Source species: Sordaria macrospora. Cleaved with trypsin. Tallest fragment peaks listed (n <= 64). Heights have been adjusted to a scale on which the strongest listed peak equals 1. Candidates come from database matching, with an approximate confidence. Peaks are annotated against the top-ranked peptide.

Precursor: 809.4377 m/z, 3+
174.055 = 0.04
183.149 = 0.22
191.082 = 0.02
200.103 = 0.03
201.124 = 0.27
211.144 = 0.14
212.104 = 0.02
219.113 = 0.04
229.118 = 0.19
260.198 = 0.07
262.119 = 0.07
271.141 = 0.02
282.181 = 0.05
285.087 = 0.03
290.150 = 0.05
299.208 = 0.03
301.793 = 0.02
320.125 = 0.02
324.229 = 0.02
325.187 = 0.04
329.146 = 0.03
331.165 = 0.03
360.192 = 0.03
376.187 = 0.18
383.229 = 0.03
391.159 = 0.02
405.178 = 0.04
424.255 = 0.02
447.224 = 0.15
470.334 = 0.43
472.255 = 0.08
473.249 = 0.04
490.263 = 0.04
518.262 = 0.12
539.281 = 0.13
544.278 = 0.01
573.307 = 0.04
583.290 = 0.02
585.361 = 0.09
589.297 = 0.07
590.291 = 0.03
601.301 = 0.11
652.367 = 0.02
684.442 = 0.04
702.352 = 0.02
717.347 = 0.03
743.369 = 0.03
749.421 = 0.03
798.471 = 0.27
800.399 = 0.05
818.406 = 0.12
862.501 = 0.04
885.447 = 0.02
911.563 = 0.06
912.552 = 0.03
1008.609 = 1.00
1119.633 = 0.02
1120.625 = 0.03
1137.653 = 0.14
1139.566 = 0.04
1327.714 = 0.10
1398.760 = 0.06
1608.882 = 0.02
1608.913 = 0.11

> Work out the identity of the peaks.
y2 +LK = 260.198, y4 +PI = 470.334, y5 +D = 585.361, y7 +NV = 798.471, y8 +I = 911.563, y9 +P = 1008.609, y10 +E = 1137.653, y11 +W[+3.9949] = 1327.714, y12 +A = 1398.760, y14 +PI = 1608.913, b2 +DI = 229.118, b3 +F = 376.187, b4 +A = 447.224, b5 +A = 518.262, b6 +A = 589.297, b8 +QT = 818.406, y10-H2O = 1119.633, y10-NH3 = 1120.625, b8-H2O = 800.399, a2 = 201.124, a5 = 490.263, internal PI-CO = 183.149, internal AQ = 200.103, internal PI = 211.144, internal FA = 219.113, internal AW[+3.9949] = 262.119, internal AAQ = 271.141, internal PIA = 282.181, internal FAA = 290.150, internal W[+3.9949]E = 320.125, internal PIL = 324.229, internal PIN = 325.187, internal NVD = 329.146, internal TPIA = 383.229, internal AW[+3.9949]E = 391.159, internal PINV = 424.255, internal PIAW[+3.9949] = 472.255, internal PINVD = 539.281, internal PIAW[+3.9949]E = 601.301

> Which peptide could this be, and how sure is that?
DIFAAAQTPIAW[+3.9949]EPINVDPILK [high]

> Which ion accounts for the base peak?
Assignment for m/z 1008.609: y9, i.e. the last 9 residues (PINVDPILK), charge 1+.